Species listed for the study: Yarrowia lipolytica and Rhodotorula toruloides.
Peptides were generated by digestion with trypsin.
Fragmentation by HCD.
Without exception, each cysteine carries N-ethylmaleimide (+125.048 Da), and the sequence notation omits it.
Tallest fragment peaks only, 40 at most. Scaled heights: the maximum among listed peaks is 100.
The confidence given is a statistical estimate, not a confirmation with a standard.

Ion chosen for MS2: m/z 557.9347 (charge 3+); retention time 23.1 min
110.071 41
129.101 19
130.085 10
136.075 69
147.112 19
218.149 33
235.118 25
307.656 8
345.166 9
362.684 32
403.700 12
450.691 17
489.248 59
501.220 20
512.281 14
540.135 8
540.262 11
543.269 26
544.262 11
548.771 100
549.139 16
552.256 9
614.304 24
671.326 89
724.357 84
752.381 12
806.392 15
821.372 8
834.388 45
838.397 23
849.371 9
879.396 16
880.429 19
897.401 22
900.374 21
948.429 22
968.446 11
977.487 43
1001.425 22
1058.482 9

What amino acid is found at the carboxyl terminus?
Lysine [K].

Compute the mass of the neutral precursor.
It is 1670.782 Da, since (m/z − 1.00728) × 3 gives that value.

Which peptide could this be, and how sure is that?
{"SRPMAAGYNPDHVEK": "99%"}

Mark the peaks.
{"imm H": 110.07, "y1-H2O": 129.10, "y1-NH3": 130.09, "imm Y": 136.08, "y1": 147.11, "b6++": 307.66, "y6++": 362.68, "y4": 512.28, "b5": 543.27, "p-NH3+++": 552.26, "b6": 614.30, "b7": 671.33, "y6": 724.36, "a8": 806.39, "y7-NH3": 821.37, "b8": 834.39, "y7": 838.40, "b9": 948.43, "y9": 1058.48}

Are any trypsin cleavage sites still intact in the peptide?
Count: 0.

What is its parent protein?
Valine--tRNA ligase, mitochondrial (AAT19DRAFT_16528, A0A2T0A3L0, Rhodotorula toruloides), residues 136 to 150 (other genes whose proteins hold it: 2).

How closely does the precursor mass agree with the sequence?
Calculated m/z: 557.9351; error: -0.7 ppm.